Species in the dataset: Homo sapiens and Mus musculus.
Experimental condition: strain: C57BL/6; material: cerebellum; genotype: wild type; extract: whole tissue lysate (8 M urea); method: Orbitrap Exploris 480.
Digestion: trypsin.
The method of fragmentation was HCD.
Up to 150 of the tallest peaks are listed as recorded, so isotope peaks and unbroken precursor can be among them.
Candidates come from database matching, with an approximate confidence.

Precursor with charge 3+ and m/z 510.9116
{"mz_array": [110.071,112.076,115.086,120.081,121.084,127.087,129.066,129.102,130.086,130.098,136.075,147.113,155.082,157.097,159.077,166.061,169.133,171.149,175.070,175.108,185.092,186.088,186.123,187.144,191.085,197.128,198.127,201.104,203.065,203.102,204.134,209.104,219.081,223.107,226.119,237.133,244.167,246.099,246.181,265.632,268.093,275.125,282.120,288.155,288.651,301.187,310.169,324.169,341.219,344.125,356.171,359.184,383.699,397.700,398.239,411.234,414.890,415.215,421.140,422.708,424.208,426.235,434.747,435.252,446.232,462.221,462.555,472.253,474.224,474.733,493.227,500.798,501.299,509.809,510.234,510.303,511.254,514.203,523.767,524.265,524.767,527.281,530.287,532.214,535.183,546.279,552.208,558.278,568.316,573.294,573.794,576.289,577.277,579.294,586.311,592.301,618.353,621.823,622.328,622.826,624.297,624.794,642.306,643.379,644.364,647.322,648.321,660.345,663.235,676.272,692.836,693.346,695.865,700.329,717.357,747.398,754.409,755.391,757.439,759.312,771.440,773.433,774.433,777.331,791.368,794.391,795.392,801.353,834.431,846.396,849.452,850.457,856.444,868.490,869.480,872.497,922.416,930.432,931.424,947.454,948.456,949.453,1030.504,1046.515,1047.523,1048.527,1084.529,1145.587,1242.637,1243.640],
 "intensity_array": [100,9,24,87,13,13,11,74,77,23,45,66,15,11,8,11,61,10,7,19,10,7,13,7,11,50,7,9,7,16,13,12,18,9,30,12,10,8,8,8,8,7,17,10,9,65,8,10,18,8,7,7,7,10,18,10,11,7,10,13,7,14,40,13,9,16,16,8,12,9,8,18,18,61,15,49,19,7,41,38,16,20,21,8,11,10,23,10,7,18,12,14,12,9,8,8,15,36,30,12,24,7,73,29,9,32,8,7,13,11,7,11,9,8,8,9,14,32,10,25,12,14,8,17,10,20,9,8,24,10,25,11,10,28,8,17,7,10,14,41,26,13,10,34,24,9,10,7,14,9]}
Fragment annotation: 129.102 (y1-H2O), 130.086 (y1-NH3), 147.113 (y1), 155.082 (b2-CH4SO), 186.123 (y2-H2O), 191.085 (a2), 204.134 (y2), 219.081 (b2), 301.187 (y3), 411.234 (y4-H2O), 421.140 (b4), 426.235 (y8-NH3 2+), 434.747 (y8 2+), 435.252 (y8 2+ isotope), 527.281 (y10 2+), 530.287 (y5), 535.183 (b6), 643.379 (y6), 663.235 (b7), 754.409 (y7-NH3), 771.440 (y7), 868.490 (y8)
Plausible peptides:
- M[Oxidation]ADSGGQPQLTQPGK [secure]
Modified residues: oxidation on M1
Molecular formula: C62H103N19O24S
Calculated monoisotopic mass: 1529.7144 Da
Precursor error: -0.9 ppm
Matched intensity: 21%
Bonds covered: 11 of 14